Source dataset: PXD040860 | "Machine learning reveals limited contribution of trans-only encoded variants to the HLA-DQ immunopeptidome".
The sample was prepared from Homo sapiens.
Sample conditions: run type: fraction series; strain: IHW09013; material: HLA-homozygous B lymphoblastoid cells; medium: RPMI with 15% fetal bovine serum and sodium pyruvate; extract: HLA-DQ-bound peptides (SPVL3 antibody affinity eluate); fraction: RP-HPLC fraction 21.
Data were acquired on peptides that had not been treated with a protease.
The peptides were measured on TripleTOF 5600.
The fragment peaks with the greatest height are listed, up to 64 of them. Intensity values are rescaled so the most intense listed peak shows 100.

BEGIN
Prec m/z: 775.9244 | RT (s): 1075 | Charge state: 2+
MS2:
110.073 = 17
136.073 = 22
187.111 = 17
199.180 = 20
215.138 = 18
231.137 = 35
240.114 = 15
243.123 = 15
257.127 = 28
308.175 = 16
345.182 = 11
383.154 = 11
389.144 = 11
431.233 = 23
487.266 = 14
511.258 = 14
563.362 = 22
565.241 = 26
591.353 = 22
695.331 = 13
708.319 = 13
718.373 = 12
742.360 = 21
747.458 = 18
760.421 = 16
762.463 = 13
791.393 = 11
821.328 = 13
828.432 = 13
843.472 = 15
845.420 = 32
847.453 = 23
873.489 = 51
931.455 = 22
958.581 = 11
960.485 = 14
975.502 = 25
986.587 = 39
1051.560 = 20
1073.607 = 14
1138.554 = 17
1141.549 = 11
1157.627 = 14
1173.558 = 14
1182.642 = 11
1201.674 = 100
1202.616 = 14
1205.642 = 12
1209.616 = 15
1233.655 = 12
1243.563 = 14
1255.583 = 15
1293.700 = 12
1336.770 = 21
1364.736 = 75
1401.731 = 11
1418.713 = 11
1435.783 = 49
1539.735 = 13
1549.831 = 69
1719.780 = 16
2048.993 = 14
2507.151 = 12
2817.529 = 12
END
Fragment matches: y2+ at 187.11 | y6+ at 565.24 | y10+ at 960.49 | b5+ at 591.35 | b8+ at 873.49 | b9+ at 986.59 | b10+ at 1073.61 | b12+ at 1201.67 | b13+ at 1364.74 | b14+ at 1435.78 | b14++ at 718.37 | y9-H2O+ at 845.42 | b14-NH3+ at 1418.71 | a2+ at 199.18 | a5+ at 563.36 | a9+ at 958.58 | immonium H at 110.07 | immonium Y at 136.07
Top hit: IILNHPGQISAGYAP
Probability correct: 99%
Formula: C71H111N19O20
Precursor mass error: +5.8 ppm
Share of listed intensity explained: 42%
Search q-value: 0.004
Order not shown by the fragments: I1-H5, P6-Q8, A11-G12